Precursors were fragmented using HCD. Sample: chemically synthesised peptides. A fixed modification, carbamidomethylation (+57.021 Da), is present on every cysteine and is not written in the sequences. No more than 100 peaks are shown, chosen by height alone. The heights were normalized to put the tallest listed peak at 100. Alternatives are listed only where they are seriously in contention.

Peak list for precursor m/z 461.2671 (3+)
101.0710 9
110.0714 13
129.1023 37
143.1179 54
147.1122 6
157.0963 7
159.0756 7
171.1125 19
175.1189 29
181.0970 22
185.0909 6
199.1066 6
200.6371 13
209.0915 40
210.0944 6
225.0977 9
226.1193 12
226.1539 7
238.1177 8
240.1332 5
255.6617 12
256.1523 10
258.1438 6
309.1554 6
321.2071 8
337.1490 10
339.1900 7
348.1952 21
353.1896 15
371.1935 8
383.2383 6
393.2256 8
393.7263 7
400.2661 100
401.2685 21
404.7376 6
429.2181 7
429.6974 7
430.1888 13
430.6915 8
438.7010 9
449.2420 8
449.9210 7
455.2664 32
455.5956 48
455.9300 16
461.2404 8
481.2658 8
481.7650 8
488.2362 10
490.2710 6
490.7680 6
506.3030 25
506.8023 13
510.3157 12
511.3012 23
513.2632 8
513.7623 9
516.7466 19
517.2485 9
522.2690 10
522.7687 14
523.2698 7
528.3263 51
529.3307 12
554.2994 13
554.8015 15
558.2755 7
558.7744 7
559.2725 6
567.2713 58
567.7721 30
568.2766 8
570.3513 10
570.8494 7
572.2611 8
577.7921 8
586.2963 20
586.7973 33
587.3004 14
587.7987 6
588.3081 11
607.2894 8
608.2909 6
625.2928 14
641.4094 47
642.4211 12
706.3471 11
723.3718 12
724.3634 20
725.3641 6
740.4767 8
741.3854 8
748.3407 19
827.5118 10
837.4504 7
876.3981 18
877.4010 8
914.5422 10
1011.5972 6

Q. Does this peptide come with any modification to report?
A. None.

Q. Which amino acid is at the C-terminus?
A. Arginine, symbol R.

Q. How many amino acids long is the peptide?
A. 12 residues long.

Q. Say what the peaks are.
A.
  175.1189 y(1)
  400.2661 y(3)
  200.6371 y(3)++
  528.3263 y(4)
  641.4094 y(5)
  321.2071 y(5)++
  740.4767 y(6)
  827.5118 y(7)
  914.5422 y(8)
  1011.5972 y(9)
  506.3030 y(9)++
  570.3513 y(10)++
  741.3854 b(7)
  371.1935 b(7)++
  383.2383 y(3)-NH3
  510.3157 y(4)-H2O
  511.3012 y(4)-NH3
  256.1523 y(4)-NH3++
  225.0977 b(2)-H2O
  353.1896 b(3)-H2O
  226.1193 b(4)-NH3++
  625.2928 b(6)-NH3
  723.3718 b(7)-H2O
  724.3634 b(7)-NH3
  837.4504 b(8)-NH3
  101.0710 a(1)
  455.2664 prec-H2O+++
  455.5956 prec-NH3+++
  157.0963 PS-CO internal
  185.0909 PS internal
  226.1539 KP internal
  401.2685 y(3) isotope
  455.9300 prec-NH3+++ isotope
  506.8023 y(9)++ isotope
  529.3307 y(4) isotope
  570.8494 y(10)++ isotope
  725.3641 b(7)-NH3 isotope

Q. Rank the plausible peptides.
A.
1) QNKPSSVIQPKR: 0.99

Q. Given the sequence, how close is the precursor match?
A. The computed m/z is 461.2685; the error is therefore -3.1 ppm.

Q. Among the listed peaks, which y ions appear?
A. y1, y3, y4, y5, y6, y7, y8, y9 and y10.

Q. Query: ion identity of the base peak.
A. The peak at m/z 400.2661 is the ion y(3), which here means the last 3 residues (PKR), charge 1+.

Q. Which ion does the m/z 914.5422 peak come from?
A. Ion: y(8). m/z: 914.5422. Corresponds to the last 8 residues (SSVIQPKR), charge 1+.